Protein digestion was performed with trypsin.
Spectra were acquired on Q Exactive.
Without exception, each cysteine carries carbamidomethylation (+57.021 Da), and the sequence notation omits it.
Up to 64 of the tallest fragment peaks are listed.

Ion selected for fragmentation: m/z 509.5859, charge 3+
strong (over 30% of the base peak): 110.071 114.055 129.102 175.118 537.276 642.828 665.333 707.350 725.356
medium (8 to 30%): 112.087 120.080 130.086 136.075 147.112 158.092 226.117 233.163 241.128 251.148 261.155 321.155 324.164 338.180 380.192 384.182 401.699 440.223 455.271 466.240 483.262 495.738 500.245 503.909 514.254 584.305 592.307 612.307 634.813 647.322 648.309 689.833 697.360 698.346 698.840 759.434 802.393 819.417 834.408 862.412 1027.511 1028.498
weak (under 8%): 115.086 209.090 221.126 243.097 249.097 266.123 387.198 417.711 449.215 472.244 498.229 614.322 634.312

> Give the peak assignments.
110.071  immonium H
537.276  y4
707.350  y11²⁺
665.333  y5
725.356  b6
642.828  y10²⁺
114.055  b1
175.118  y1
697.360  a6
862.412  b7
698.840  y11-NH3²⁺
500.245  b4
698.346  y11-H2O²⁺
648.309  y5-NH3
466.240  y3
802.393  y6
1027.511  y8
321.155  y2-NH3
503.909  precursor-NH3³⁺
338.180  y2
136.075  immonium Y
401.699  y6²⁺
514.254  y8²⁺
158.092  y1-NH3
226.117  int(PQ)
483.262  int(TRPQ)
592.307  y9²⁺
112.087  immonium R-NH3
495.738  b8²⁺
266.123  int(QH)
387.198  int(ETR)
243.097  b2
634.312  y10-NH3²⁺
449.215  y3-NH3

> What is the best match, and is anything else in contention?
(+42.01)-AETRPQHQAQYR
Estimated confidence: 99%

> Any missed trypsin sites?
Count: 0.

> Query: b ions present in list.
b1, b2, b4, b6, b7 and b8.